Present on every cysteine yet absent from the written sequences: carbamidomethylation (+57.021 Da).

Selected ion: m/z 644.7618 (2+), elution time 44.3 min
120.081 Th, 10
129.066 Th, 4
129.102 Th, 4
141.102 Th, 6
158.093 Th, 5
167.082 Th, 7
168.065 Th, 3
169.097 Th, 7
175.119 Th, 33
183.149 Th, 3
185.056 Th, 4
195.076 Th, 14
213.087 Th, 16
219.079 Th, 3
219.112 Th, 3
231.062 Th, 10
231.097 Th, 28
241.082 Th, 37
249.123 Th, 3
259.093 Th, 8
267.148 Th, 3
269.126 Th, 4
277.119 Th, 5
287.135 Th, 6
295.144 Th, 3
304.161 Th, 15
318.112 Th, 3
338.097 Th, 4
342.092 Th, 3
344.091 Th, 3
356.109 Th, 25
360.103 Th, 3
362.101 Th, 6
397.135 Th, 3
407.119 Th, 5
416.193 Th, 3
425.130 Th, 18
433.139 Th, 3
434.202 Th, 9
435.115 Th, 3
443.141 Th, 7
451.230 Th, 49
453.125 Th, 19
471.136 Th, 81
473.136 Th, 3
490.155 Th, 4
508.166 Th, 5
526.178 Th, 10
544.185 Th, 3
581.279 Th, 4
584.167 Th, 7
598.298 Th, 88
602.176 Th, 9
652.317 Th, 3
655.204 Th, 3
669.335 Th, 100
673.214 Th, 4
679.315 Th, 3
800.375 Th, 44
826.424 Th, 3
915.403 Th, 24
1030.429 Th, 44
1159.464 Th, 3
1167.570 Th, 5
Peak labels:
  120.081 imm F
  158.093 y1-17
  175.119 y1
  219.112 internal AF
  231.062 internal DD
  231.097 a2
  241.082 b2-18
  249.123 internal FE-28
  259.093 b2
  267.148 internal FF-28
  277.119 internal FE
  287.135 y2-17
  295.144 internal FF
  304.161 y2
  318.112 internal DMA
  342.092 internal EDD-18
  356.109 b3-18
  360.103 internal EDD
  362.101 internal DDM
  433.139 internal DDMA
  434.202 y3-17
  451.230 y3
  471.136 b4-18
  598.298 y4
  602.176 b5-18
  669.335 y5
  673.214 b6-18
  800.375 y6
  915.403 y7
  1030.429 y8
  1159.464 y9
Putative peptide: EEDDMAFFER
Est. probability: 99%
Modified residues: none | Chemical formula: C55H77N13O21S | Calculated mass: 1287.5078 Da | Precursor error: +1.0 ppm | Backbone bonds with an ion: 9 of 9 | Protein match: Protein FAM221A (FAM221A, A4D161) | Location: 262-271 | Protein's organism: Homo sapiens | Neutral mass: 1287.509 Da | Stretches of unproven order: none

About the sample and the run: This one is from Homo sapiens. Ions fragmented via HCD.